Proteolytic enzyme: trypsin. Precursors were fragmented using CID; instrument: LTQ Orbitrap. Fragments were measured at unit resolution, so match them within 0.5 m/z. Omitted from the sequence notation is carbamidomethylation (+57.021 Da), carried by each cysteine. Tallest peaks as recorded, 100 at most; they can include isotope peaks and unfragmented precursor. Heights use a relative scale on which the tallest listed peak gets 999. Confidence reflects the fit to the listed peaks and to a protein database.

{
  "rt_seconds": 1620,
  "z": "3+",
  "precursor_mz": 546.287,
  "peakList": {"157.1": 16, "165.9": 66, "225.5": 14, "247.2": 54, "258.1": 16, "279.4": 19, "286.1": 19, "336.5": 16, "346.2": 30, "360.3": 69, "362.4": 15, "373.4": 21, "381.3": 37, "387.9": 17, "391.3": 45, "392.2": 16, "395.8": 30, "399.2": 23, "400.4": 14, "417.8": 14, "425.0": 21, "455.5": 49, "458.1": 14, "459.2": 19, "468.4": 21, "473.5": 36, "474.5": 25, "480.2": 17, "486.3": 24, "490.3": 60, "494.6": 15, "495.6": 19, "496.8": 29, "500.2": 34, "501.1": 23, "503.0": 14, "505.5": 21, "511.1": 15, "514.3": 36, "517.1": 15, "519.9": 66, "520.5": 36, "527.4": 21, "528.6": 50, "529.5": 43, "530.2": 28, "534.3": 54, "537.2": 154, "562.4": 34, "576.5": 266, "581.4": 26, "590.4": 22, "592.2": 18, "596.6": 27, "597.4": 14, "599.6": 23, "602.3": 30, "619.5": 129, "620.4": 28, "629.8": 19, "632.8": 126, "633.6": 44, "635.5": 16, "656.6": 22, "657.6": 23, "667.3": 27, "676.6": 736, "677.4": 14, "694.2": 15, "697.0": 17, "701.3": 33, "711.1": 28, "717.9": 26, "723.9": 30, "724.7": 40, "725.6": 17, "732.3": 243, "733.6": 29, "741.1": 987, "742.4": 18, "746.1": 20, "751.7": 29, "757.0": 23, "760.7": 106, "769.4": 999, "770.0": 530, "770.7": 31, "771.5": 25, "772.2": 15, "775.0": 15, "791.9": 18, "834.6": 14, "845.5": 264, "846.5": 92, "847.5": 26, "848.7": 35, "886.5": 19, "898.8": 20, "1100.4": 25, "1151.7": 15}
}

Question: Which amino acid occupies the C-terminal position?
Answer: K, lysine.

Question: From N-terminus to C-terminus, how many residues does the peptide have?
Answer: Residues: 15.

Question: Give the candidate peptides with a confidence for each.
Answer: VGESLLEADKVDYAK
Certainty: confident

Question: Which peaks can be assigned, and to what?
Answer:
381.3,y3+
486.3,b5+
519.9,y9++
576.5,y10++
581.4,b6-H2O+
632.8,y11++
676.6,y12++
732.3,y13-NH3++ or y13-H2O++
741.1,y13++
760.7,y14-H2O++
769.4,y14++

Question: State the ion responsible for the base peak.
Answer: The signal at m/z 769.4 is annotated y14++: the last 14 residues (GESLLEADKVDYAK), charge 2+.

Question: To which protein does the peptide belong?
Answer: Phosphoglycerate kinase (pgk, A0A136WDD3, Anaerotignum neopropionicum), residues 237 to 251.

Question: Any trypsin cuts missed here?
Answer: Yes: after K10 (1 in all).